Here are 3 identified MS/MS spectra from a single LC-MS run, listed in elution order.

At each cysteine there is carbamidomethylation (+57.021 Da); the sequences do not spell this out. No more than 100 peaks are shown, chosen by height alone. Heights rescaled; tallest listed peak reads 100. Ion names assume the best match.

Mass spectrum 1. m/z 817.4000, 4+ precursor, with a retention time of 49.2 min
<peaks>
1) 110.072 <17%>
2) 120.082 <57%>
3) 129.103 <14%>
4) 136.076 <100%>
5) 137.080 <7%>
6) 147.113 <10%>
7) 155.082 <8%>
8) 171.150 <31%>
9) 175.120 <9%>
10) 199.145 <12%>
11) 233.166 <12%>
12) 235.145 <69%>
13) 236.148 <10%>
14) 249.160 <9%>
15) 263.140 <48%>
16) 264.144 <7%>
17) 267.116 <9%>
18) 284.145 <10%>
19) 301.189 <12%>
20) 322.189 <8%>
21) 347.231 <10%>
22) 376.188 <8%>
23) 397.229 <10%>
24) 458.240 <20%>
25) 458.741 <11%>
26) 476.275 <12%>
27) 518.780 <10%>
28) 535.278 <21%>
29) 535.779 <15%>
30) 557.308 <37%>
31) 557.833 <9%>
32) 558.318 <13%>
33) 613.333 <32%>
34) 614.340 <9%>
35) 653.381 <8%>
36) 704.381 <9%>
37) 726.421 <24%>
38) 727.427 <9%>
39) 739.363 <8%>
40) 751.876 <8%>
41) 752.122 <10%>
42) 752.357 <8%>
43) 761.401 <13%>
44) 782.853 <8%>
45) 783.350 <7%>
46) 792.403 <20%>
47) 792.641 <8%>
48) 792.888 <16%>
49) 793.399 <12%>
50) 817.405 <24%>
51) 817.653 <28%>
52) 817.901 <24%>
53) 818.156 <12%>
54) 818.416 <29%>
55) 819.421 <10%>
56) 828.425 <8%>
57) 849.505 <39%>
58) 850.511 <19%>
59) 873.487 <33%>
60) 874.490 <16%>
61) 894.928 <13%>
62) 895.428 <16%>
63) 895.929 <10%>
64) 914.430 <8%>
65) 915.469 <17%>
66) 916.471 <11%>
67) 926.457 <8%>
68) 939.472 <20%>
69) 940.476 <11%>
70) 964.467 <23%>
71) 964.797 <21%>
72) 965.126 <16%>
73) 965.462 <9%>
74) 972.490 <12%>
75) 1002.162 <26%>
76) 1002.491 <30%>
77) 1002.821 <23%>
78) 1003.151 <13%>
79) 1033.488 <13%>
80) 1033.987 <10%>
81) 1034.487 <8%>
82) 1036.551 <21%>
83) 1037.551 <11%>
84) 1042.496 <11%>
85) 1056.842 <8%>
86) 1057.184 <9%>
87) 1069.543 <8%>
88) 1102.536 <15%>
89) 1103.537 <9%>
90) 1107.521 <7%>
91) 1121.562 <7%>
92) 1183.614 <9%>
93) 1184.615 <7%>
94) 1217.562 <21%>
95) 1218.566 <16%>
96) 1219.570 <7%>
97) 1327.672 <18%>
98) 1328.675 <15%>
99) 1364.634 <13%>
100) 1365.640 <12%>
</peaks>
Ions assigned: imm(H) 110.072, imm(F) 120.082, y1-H2O 129.103, imm(Y) 136.076, imm(Y) isotope 137.080, y1 147.113, a2 235.145, a2 isotope 236.148, b2 263.140, b2 isotope 264.144, y3 347.231, y4 476.275, y8++ 518.780, y5 613.333, y5 isotope 614.340, y6 726.421, y6 isotope 727.427, prec++++ 817.405, prec++++ isotope 817.653, prec++++ 2nd isotope 817.901, prec++++ 3rd isotope 818.156, y7 873.487, y7 isotope 874.490, y24+++ 964.467, y24+++ isotope 964.797, y24+++ 2nd isotope 965.126, y24+++ 3rd isotope 965.462, y25+++ 1002.162, y25+++ isotope 1002.491, y25+++ 2nd isotope 1002.821, y25+++ 3rd isotope 1003.151, b18-H2O++ 1033.488, b18-H2O++ isotope 1033.987, b18-H2O++ 2nd isotope 1034.487, y8 1036.551, y8 isotope 1037.551, b18++ 1042.496, b19-NH3++ 1107.521, y19++ 1121.562, y9 1183.614, y9 isotope 1184.615, y11 1327.672, y11 isotope 1328.675
Candidate: VYLDENYKSQ[Deamidated]EHFTALGSFYFLHESLK
Confidence in the match: 85%
Alternative assignments: VYLDEN[Deamidated]YKSQEHFTALGSFYFLHESLK (confidence 15%)
Same sequence; the site is what is uncertain.

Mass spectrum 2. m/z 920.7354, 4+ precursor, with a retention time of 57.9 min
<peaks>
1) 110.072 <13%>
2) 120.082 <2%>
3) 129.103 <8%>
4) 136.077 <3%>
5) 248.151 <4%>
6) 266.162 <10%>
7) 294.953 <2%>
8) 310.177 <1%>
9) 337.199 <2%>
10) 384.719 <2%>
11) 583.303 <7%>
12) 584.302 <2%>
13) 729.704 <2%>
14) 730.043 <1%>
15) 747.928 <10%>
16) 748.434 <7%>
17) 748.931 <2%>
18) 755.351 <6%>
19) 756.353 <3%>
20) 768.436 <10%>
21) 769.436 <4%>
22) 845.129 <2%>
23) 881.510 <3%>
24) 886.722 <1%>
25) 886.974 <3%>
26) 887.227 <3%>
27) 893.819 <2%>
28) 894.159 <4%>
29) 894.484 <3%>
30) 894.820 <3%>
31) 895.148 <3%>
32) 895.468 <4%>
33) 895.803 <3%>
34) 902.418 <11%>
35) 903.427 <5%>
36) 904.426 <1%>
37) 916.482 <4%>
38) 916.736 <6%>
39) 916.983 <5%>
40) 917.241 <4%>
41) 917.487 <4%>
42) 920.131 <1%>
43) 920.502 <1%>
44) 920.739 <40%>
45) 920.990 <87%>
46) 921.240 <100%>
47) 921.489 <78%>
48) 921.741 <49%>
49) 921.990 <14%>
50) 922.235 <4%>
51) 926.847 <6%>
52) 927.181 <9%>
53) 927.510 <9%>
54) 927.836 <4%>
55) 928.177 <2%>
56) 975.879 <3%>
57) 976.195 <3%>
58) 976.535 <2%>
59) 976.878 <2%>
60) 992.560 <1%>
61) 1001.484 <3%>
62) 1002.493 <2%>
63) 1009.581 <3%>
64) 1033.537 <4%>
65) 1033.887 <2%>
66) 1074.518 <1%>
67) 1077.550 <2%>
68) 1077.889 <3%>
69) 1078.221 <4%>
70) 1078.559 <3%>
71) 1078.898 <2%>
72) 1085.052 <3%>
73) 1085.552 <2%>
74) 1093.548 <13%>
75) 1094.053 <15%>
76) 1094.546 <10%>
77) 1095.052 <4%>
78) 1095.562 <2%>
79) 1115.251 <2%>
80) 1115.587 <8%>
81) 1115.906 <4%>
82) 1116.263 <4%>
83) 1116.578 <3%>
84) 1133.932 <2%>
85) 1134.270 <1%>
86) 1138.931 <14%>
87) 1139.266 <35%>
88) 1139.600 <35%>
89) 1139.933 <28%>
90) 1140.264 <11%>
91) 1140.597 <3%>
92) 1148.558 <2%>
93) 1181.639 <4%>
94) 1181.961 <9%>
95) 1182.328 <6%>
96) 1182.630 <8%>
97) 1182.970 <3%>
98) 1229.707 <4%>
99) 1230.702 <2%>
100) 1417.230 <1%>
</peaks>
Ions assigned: imm(H) 110.072, imm(F) 120.082, imm(Y) 136.077, b2-H2O 248.151, b2 266.162, b3 337.199, y4 583.303, y4 isotope 584.302, b13++ 747.928, b13++ isotope 748.434, b13++ 2nd isotope 748.931, y6 755.351, y6 isotope 756.353, b22+++ 893.819, b22+++ isotope 894.159, y7 902.418, y7 isotope 903.427, y7 2nd isotope 904.426, prec-NH3++++ 916.482, prec-NH3++++ isotope 916.736, prec-NH3++++ 2nd isotope 916.983, prec-NH3++++ 3rd isotope 917.241, prec++++ 920.739, prec++++ isotope 920.990, prec++++ 2nd isotope 921.240, prec++++ 3rd isotope 921.489, b23+++ 926.847, b23+++ isotope 927.181, b23+++ 2nd isotope 927.510, b23+++ 3rd isotope 927.836, b24+++ 975.879, y8 1001.484, y8 isotope 1002.493, y26+++ 1077.550, y26+++ isotope 1077.889, y26+++ 2nd isotope 1078.221, y26+++ 3rd isotope 1078.559, y17++ 1093.548, y17++ isotope 1094.053, y17++ 2nd isotope 1094.546, y17++ 3rd isotope 1095.052, y27+++ 1115.251, y27+++ isotope 1115.587, y28+++ 1138.931, y28+++ isotope 1139.266, y28+++ 2nd isotope 1139.600, y28+++ 3rd isotope 1139.933, y9 1148.558, y29+++ 1181.639
Candidate: HKALGYVLDRIIDQRFEKVSYFVFGDFNFR
Confidence in the match: 90%

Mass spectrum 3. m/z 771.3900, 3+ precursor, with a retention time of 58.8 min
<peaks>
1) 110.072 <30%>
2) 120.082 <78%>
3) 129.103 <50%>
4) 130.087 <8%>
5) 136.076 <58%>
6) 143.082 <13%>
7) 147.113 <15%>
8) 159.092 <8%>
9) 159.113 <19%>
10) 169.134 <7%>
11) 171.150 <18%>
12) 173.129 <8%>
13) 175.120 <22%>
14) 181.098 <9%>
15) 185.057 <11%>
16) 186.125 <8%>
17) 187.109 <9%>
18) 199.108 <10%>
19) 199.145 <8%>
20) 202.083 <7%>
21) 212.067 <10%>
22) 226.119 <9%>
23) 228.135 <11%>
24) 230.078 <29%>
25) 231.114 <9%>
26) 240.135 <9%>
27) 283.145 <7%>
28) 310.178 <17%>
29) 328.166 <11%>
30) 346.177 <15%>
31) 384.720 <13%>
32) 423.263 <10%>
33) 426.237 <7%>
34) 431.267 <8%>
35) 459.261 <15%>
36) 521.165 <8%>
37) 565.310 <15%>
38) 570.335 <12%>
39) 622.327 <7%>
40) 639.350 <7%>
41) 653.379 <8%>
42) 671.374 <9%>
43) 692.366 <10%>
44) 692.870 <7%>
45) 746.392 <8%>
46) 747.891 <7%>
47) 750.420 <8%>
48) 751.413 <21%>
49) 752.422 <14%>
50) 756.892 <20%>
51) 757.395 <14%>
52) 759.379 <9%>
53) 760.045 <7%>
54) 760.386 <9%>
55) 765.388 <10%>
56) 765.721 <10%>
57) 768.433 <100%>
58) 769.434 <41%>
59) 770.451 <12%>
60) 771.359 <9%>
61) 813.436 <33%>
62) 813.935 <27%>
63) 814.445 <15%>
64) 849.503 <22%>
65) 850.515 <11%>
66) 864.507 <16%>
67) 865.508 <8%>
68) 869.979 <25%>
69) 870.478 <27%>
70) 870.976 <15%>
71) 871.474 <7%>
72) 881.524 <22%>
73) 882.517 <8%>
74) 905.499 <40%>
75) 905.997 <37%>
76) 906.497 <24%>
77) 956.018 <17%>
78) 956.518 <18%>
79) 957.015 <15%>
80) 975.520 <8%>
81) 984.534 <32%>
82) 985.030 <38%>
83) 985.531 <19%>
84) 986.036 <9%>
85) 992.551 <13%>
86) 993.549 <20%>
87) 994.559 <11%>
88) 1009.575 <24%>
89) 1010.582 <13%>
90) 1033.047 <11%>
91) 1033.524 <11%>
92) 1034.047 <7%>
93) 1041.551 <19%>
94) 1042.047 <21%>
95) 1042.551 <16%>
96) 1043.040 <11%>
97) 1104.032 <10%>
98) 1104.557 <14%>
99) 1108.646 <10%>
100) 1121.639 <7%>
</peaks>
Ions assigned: imm(F) 120.082, y1 175.120, a2 202.083, b2-H2O 212.067, b2 230.078, y4 565.310, y11++ 692.366, y11++ isotope 692.870, y12-H2O++ 747.891, y6 751.413, y6 isotope 752.422, y12++ 756.892, y12++ isotope 757.395, prec-NH3+++ 765.388, prec-NH3+++ isotope 765.721, y13++ 813.436, y13++ isotope 813.935, y7 864.507, y7 isotope 865.508, y14++ 869.979, y14++ isotope 870.478, y14++ 2nd isotope 870.976, y14++ 3rd isotope 871.474, y15++ 905.499, y15++ isotope 905.997, y15++ 2nd isotope 906.497, y16++ 956.018, y16++ isotope 956.518, y16++ 2nd isotope 957.015, y8-H2O 975.520, y17++ 984.534, y17++ isotope 985.030, y17++ 2nd isotope 985.531, y17++ 3rd isotope 986.036, y8 993.549, y8 isotope 994.559, y18-NH3++ 1033.047, y18++ 1041.551, y18++ isotope 1042.047, y18++ 2nd isotope 1042.551, y9 1121.639
Candidate: DNNGTALLEFDKELSVFKDR selected as M+1
Confidence in the match: 90%

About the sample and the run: Sample from Homo sapiens. Proteolytic enzyme: trypsin. Note that fragmentation was by HCD.